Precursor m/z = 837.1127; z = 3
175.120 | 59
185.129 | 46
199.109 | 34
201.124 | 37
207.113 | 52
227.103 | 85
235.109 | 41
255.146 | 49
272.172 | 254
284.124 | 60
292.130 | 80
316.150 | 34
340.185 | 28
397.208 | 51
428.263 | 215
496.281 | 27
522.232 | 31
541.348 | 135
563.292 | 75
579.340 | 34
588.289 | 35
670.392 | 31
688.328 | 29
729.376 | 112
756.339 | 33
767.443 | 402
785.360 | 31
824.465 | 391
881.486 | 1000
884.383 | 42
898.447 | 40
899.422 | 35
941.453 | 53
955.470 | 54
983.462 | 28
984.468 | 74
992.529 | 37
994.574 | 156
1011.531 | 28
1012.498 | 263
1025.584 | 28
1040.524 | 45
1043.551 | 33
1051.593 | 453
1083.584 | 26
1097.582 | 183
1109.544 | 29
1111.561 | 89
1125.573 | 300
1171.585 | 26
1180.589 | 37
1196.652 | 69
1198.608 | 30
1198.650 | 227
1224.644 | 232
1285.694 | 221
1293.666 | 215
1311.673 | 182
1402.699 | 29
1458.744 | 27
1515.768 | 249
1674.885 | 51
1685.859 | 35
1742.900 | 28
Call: IAC(+57.02)DLRPEGLVSFGLGGPEIGVPR
Reliability: 0.99
Chemical formula: C111H181N31O33S | Bond coverage: 18 of 23 | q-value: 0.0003 | Protein: Aminodeoxyfutalosine deaminase (add2, A0ABY3YY86) | Location: 178-201 | Species: Streptomyces rimosus | Neutral mass: 2508.316 Da | Residues the ladder does not order: I1-A2, C3-D4, L5-R6, P7-E8, G21-V22
Assigned peaks: y1 (175.120); b2 (185.129); int(PE-CO) (199.109); int(SF-CO) (207.113); int(PE) (227.103); int(SF) (235.109); y2-NH3 (255.146); y2 (272.172); int(PEG) (284.124); int(SFG) (292.130); int(PEI) (340.185); int(PEGL) (397.208); y4 (428.263); int(PEGLV) (496.281); y5 (541.348); b10++ (563.292); y6 (670.392); b6 (729.376); y7 (767.443); y8 (824.465); y9 (881.486); b8 (955.470); y10 (994.574); b9 (1012.498); y20++ (1025.584); y11 (1051.593); a10 (1097.582); b10 (1125.573); a11 (1196.652); b11 (1224.644); y13 (1285.694); b12-H2O (1293.666); b12 (1311.673); b13 (1458.744); b14 (1515.768); b16 (1685.859); b17 (1742.900)

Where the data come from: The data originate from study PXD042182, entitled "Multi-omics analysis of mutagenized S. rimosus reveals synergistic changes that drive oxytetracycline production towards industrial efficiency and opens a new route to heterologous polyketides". The origin of the sample is Streptomyces rimosus subsp. rimosus. Digested with trypsin. The instrument was Q Exactive HF. Charge deconvolution was applied to those fragments whose charge was readable.